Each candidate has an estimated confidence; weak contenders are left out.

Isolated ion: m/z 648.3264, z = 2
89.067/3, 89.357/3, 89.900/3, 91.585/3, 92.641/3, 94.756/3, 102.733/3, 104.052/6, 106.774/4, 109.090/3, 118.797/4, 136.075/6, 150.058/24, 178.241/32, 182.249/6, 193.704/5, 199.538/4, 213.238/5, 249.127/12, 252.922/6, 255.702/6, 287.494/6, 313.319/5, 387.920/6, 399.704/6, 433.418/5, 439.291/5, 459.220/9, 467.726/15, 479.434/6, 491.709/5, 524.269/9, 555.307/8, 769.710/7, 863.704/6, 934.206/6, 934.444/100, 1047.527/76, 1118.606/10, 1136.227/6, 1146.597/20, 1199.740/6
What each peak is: 150.058 [y1 +M] | 249.127 [y2 +V] | 555.307 [b5] | 934.444 [b8 +YTD] | 467.726 [b8^2+] | 1047.527 [b9 +L] | 524.269 [b9^2+] | 1146.597 [b10 +V] | 1118.606 [a10] | 104.052 [imm(M)] | 136.075 [imm(Y)]
ID: RPGLMYTDLVM
Confidence in the match: leaning, 75%
Observed mass: 1294.638 Da

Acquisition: This one is from Prevotella intermedia ATCC 25611 = DSM 20706. Sample details: strain: ATCC 25611; medium: brain-heart infusion and tryptic soy broth with hemin, vitamin K and cysteine; time: 24 h growth. Proteolysis: trypsin. Acquired on Orbitrap Fusion Lumos with HCD.